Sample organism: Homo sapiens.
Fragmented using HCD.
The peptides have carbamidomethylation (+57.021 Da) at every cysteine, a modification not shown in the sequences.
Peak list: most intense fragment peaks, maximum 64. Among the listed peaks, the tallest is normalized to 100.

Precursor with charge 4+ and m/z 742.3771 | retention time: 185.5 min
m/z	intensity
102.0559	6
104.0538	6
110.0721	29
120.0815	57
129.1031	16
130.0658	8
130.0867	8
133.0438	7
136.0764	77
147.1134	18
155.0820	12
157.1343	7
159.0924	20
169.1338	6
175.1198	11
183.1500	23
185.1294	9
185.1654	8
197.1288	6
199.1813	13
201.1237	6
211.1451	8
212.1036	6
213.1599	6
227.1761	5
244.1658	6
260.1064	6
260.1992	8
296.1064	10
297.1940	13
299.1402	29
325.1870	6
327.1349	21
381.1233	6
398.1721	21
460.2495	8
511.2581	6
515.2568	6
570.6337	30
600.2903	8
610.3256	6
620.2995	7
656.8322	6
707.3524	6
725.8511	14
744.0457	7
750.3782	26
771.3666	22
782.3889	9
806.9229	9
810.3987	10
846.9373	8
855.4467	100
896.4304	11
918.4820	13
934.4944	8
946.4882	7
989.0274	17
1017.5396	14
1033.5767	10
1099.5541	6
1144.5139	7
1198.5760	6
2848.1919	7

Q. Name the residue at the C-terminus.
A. Lysine [K].

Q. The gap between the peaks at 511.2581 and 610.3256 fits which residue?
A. The spacing comes out at 99.0675. That corresponds to valine (V), residue mass 99.0684.

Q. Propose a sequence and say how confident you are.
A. YYALVCYGPGIPISTLHDGRTDQEIK (prob. 99%)

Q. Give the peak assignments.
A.
y1	147.1134
y2	260.1992
y10	1198.5760
y13²⁺	750.3782
y14²⁺	806.9229
y15²⁺	855.4467
y15³⁺	570.6337
y18²⁺	989.0274
y19²⁺	1017.5396
b2	327.1349
b3	398.1721
b4	511.2581
b5	610.3256
b10	1144.5139
y1-H2O	129.1031
y1-NH3	130.0867
y15-NH3²⁺	846.9373
a2	299.1402
internal GP	155.0820
internal AL-CO	157.1343
internal IP-CO	183.1500
internal AL	185.1294
internal LV-CO	185.1654
internal IS	201.1237
internal IP	211.1451
internal GPG	212.1036
internal LV	213.1599
internal VC	260.1064
internal GPGI	325.1870
internal CYG	381.1233
E immonium	102.0559
H immonium	110.0721
C(cam) immonium	133.0438
Y immonium	136.0764

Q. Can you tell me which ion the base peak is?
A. Ion y15²⁺ is the peak at m/z 855.4467: the last 15 residues (PISTLHDGRTDQEIK), charge 2+.